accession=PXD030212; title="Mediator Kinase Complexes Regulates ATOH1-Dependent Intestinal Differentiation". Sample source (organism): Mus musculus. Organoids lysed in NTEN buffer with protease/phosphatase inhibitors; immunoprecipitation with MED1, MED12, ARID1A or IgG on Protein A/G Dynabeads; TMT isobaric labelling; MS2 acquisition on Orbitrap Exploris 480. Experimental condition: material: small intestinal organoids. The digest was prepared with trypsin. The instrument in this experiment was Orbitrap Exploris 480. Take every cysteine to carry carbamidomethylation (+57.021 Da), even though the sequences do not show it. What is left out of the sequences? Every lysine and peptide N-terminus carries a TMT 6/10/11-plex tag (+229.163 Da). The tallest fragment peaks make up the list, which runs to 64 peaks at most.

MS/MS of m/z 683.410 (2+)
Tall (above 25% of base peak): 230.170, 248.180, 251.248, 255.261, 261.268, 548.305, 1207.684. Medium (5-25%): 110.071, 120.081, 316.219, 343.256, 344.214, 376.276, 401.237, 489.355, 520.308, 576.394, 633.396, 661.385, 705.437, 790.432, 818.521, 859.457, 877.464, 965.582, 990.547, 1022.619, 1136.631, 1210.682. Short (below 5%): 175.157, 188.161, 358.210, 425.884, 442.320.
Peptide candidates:
* NGFIQ[Deamidated]SLK, almost certain, 99%
Mods: deamidation on Q5; Intensity explained: 42%; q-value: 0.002; Species: Staphylococcus aureus; Order not fixed by the main ion series: none
Annotation:
376.276: y1
489.355: y2
576.394: y3
705.437: y4
818.521: y5
965.582: y6
1022.619: y7
344.214: b1
401.237: b2
548.305: b3
661.385: b4
790.432: b5
877.464: b6
990.547: b7
859.457: b6-H2O
316.219: a1
520.308: a3
633.396: a4
120.081: imm F
230.170: whole tag